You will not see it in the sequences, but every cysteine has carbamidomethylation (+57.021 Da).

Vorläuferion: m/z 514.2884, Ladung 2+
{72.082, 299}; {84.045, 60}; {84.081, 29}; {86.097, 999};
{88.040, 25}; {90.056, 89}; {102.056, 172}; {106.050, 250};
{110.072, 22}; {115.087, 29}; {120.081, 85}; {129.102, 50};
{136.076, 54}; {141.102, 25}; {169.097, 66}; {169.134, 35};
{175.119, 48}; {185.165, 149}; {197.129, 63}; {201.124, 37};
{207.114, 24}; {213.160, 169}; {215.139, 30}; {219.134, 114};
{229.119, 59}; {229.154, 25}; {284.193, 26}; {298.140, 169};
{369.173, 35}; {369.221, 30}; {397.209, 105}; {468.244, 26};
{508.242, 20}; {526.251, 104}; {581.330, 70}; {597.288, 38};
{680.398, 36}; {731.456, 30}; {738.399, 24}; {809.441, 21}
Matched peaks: 106.050 -> y1 +S, 219.134 -> y2 +L, 213.160 -> b2 +VL, 581.330 -> b6, 680.398 -> b7 +V, 809.441 -> b8 +E, 88.040 -> y1-H2O, 201.124 -> y2-H2O, 185.165 -> a2, 141.102 -> int AP-CO, 169.097 -> int AP, 229.119 -> int EV, 298.140 -> int PAE, 397.209 -> int PAEV, 526.251 -> int PAEVE, 72.082 -> immonium V, 84.045 -> immonium E-H2O, 86.097 -> immonium L/I, 102.056 -> immonium E
Candidate: VLAPAEVELS (99%)
Mods: none; Calculated monoisotopic mass: 1026.5597 Da; Precursor mass error: +2.5 ppm; Bonds covered: 5 of 9; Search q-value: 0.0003; Source protein: DUF2760 domain-containing protein (MXAN_5321, Q1D1K2); Precursor neutral mass: 1026.562 Da

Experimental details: The material is from Myxococcus xanthus DK 1622. Conditions of this sample: strain: DK1622 derivative. Proteins were digested with trypsin. Spectrometer: Q Exactive.